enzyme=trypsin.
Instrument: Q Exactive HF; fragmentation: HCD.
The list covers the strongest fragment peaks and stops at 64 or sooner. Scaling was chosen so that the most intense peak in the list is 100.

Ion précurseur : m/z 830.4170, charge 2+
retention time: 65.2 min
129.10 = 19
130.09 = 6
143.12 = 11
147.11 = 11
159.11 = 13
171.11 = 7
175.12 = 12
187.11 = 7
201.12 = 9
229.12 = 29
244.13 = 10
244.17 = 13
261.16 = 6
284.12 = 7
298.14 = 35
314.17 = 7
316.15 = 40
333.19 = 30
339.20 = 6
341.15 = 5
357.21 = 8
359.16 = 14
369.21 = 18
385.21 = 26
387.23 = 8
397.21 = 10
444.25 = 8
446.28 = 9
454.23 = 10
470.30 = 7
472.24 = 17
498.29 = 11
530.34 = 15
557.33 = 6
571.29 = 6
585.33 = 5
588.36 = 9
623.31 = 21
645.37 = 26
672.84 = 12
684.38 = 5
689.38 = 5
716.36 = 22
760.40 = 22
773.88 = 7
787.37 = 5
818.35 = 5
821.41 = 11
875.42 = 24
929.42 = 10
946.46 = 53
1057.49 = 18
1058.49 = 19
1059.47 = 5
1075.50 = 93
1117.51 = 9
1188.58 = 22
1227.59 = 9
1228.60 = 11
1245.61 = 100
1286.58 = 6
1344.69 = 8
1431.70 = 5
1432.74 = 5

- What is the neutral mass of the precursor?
  1658.819 Da, found by subtracting 1.00728 from the m/z and multiplying the difference by 2.

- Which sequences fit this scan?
  LDSVGIEADDDRLNK
Confidence: very strong

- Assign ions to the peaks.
  y_1-H2O	129.10
y_1-NH3	130.09
int(GI-CO)	143.12
y_1	147.11
int(SV-CO)	159.11
int(GI)	171.11
int(SV)	187.11
a_2	201.12
b_2	229.12
y_2-NH3	244.13
y_2	261.16
b_3-H2O	298.14
int(IEA)	314.17
b_3	316.15
y_3-NH3	357.21
int(DSVG)	359.16
b_4-H2O	397.21
a_5	444.25
b_5-H2O	454.23
b_5	472.24
y_4	530.34
a_6	557.33
b_6	585.33
y_11^2	623.31
y_5	645.37
y_12^2	672.84
y_13^2	716.36
y_6	760.40
y_14^2	773.88
p-H2O^2	821.41
y_7	875.42
y_8	946.46
y_9-H2O	1057.49
y_9-NH3	1058.49
y_9	1075.50
y_10	1188.58
y_11-H2O	1227.59
y_11-H2O 13C	1228.60
y_11	1245.61
b_12	1286.58
y_12	1344.69
y_13	1431.70